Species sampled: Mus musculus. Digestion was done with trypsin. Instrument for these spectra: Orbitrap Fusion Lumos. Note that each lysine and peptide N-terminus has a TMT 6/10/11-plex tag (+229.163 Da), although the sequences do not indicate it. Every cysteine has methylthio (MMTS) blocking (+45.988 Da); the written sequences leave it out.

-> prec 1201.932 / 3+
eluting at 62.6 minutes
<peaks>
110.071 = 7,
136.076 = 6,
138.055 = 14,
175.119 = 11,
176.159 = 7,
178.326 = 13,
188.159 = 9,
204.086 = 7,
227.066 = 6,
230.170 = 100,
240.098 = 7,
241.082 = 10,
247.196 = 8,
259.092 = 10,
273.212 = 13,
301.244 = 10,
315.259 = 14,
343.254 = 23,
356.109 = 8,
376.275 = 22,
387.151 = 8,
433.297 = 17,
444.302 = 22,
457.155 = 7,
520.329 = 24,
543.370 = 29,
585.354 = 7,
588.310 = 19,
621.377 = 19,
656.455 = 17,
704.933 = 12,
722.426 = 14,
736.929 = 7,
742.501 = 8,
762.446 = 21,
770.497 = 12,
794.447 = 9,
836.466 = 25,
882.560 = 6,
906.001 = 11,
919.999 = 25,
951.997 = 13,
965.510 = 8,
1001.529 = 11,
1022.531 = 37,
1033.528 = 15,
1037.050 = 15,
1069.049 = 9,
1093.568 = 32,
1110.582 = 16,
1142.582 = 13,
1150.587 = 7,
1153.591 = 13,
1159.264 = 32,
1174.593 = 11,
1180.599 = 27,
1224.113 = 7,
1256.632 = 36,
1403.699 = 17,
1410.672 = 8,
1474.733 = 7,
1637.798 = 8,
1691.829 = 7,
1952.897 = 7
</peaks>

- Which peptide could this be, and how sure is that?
  1. LTVLNM(ox)M(ox)KDDEGEYAFYAGENTTSGK, 99%

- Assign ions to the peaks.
  136.08 is imm Y, 230.17 is cleaved tag, 315.26 is a1, 343.25 is b1, 376.28 is y1, 433.30 is y2, 444.30 is b2, 520.33 is y3, 543.37 is b3, 621.38 is y4, 656.46 is b4, 722.43 is y5, 742.50 is a5, 770.50 is b5, 836.47 is y6, 965.51 is y7, 1022.53 is y8, 1093.57 is y9, 1180.60 is precursor-CH4SO^3, 1256.63 is y10, 1403.70 is y11, 1474.73 is y12, 1637.80 is y13, 1952.90 is y16